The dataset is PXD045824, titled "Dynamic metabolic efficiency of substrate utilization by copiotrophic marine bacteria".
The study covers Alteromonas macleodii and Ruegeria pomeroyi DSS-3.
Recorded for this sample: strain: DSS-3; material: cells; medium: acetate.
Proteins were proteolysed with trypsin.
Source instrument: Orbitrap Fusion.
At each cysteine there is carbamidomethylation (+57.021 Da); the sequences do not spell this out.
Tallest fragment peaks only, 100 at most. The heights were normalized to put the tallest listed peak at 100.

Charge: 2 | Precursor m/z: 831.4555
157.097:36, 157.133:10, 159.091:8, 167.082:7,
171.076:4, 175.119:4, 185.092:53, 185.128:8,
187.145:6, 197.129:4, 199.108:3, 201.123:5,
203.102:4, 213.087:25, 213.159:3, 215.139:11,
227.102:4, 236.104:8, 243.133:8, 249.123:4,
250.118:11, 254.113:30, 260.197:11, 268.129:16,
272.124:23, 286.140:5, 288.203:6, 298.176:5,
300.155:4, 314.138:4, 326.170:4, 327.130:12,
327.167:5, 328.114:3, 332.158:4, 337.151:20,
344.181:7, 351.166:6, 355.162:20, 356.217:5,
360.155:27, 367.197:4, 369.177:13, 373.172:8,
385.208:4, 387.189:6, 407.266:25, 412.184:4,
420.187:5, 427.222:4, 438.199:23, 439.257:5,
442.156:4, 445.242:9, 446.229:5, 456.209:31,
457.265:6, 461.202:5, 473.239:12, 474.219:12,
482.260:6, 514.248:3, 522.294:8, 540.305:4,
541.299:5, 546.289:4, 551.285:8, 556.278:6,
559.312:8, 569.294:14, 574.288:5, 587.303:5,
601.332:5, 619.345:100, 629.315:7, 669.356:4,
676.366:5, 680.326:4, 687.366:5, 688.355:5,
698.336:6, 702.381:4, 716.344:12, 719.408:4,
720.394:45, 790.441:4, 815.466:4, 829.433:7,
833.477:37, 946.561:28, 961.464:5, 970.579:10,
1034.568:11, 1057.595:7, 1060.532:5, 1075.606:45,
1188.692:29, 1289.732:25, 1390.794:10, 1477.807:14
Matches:
  SPSTTIEILTPDFLK [99%]
PTMs: none
Formula: C76H124N16O25
Monoisotopic mass: 1660.8924 Da
Matched intensity: 73%
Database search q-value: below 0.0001
Taxon: Ruegeria pomeroyi
Stretches of unproven order: S1-P2, L14-K15
Marked peaks: 157.097 (a2), 167.082 (b2-H2O), 185.092 (b2), 187.145 (int(TI-CO)), 197.129 (int(TI-H2O)), 199.108 (int(TP)), 203.102 (int(TT)), 213.087 (int(PD)), 215.139 (int(TI)), 243.133 (int(IE)), 254.113 (b3-H2O), 260.197 (y2), 268.129 (int(PST-H2O)), 272.124 (b3), 286.140 (int(PST)), 326.170 (int(TIE-H2O)), 344.181 (int(TIE)), 355.162 (b4-H2O), 356.217 (int(IEI)), 360.155 (int(PDF)), 373.172 (b4), 387.189 (int(PSTT)), 407.266 (y3), 427.222 (int(LTPD)), 456.209 (b5-H2O), 457.265 (int(TIEI)), 461.202 (int(TPDF)), 473.239 (int(PDFL)), 474.219 (b5), 522.294 (y4), 559.312 (a6), 569.294 (b6-H2O), 587.303 (b6), 601.332 (y5-H2O), 619.345 (y5), 629.315 (int(PSTTIE)), 688.355 (a7), 698.336 (b7-H2O), 702.381 (y6-H2O), 716.344 (b7), 720.394 (y6), 815.466 (y7-H2O), 829.433 (b8), 833.477 (y7), 946.561 (y8), 1057.595 (y9-H2O), 1075.606 (y9), 1188.692 (y10), 1289.732 (y11), 1390.794 (y12), 1477.807 (y13)